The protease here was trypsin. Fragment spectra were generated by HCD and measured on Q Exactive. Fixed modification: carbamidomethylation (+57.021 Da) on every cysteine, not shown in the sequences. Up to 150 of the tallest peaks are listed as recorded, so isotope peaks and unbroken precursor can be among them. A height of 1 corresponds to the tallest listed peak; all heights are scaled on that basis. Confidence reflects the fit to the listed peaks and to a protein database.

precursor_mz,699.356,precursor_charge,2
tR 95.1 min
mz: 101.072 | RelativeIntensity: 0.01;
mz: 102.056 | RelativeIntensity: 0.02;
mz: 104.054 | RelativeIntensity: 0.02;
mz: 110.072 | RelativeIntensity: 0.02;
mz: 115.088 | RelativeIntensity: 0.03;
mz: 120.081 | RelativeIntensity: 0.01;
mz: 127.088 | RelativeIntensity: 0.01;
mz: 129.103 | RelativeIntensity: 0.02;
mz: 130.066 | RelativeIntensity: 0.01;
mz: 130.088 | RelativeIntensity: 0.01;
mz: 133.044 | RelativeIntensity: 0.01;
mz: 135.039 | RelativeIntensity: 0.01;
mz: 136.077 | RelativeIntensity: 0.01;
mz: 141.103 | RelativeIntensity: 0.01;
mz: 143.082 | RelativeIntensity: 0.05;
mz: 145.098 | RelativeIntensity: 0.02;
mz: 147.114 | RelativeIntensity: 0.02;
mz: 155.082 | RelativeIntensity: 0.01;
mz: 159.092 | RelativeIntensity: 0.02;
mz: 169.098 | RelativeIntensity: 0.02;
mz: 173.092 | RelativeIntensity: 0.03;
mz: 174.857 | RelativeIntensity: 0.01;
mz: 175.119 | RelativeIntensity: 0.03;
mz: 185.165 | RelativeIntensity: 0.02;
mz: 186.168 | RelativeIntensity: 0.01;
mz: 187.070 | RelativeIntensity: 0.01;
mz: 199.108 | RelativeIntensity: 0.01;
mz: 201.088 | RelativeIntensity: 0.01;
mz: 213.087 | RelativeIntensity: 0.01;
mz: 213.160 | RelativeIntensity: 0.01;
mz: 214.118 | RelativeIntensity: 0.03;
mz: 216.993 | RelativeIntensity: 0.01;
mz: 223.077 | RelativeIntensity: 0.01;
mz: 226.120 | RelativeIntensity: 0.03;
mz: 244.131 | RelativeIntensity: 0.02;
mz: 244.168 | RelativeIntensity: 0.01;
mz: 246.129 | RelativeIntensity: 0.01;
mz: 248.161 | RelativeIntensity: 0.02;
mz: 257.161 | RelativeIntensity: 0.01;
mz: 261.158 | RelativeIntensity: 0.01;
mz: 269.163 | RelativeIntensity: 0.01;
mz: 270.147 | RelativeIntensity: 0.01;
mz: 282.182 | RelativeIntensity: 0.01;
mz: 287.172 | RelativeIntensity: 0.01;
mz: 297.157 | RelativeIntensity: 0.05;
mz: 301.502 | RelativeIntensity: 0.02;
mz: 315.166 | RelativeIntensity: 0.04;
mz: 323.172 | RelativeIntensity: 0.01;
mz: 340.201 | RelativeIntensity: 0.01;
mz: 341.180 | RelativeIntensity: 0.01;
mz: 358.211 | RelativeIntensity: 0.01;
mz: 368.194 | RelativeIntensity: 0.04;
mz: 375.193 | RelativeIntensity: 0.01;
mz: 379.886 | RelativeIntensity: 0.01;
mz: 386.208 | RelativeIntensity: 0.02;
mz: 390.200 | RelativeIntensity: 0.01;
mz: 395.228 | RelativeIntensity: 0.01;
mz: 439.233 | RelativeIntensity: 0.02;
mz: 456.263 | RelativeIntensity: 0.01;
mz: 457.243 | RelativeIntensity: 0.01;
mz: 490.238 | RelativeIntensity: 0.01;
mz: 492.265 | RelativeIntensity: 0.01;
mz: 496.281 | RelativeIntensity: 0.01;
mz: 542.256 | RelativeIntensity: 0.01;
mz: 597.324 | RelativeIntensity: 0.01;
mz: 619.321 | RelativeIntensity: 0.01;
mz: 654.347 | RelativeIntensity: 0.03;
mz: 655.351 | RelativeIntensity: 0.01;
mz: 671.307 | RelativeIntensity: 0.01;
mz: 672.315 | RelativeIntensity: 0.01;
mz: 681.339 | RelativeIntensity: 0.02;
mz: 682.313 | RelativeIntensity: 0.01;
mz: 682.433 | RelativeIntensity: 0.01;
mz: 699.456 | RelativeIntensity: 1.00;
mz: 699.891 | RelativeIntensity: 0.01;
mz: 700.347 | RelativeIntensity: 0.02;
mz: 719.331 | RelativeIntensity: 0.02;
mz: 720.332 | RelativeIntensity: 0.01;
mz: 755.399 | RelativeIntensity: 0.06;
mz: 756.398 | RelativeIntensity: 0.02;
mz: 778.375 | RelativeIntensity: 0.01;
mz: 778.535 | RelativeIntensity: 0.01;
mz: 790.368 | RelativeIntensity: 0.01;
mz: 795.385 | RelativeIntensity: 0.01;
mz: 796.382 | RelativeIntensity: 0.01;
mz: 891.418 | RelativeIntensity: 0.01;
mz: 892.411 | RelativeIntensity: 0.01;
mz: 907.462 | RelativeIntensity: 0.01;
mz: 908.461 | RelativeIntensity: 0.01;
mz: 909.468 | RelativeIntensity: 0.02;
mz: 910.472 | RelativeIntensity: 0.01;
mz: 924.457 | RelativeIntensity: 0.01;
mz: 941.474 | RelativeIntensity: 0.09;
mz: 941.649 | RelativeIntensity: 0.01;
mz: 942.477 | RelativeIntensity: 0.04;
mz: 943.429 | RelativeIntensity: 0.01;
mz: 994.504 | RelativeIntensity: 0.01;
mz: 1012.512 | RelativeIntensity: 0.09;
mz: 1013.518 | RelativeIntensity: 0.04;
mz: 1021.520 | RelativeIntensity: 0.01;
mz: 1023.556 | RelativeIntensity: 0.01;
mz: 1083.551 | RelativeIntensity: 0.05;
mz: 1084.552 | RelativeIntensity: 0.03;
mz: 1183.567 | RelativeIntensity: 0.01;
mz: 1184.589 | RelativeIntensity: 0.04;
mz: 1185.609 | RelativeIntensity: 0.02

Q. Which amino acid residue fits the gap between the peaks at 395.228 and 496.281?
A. Between the peaks lies a gap of 101.053, matching threonine (T), for which the residue mass is 101.048.

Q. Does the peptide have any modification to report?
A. No reportable modification.

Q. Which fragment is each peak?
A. 147.114 [y1], 248.161 [y2], 395.228 [y3], 496.281 [y4], 597.324 [y5], 654.347 [y6], 755.399 [y7], 941.474 [y8], 1012.512 [y9], 1083.551 [y10], 1184.589 [y11], 143.082 [b2], 214.118 [b3], 315.166 [b4], 386.208 [b5], 457.243 [b6], 129.103 [y1-H2O], 130.088 [y1-NH3], 924.457 [y8-NH3], 994.504 [y9-H2O], 619.321 [y12-H2O++], 297.157 [b4-H2O], 368.194 [b5-H2O], 439.233 [b6-H2O], 115.088 [a2], 287.172 [a4], 358.211 [a5], 145.098 [int(AT-CO)], 155.082 [int(AT-H2O)], 173.092 [int(AT)], 226.120 [int(AAT-H2O)], 244.131 [int(AAT)], 120.081 [imm. F], 159.092 [imm. W], 655.351 [y6 isotope], 756.398 [y7 isotope], 942.477 [y8 isotope], 1013.518 [y9 isotope], 1084.552 [y10 isotope]

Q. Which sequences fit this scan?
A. AAATAAWTGTTFTK
Match confidence: confident
Alternatives: none

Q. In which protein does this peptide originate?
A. Zinc finger RNA-binding protein (ZFR, Q96KR1, Homo sapiens), residues 297 to 310; it is shared, with other genes numbering 7.

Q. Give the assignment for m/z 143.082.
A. It is b2 at m/z 143.082: the first 2 residues (AA), charge 1+.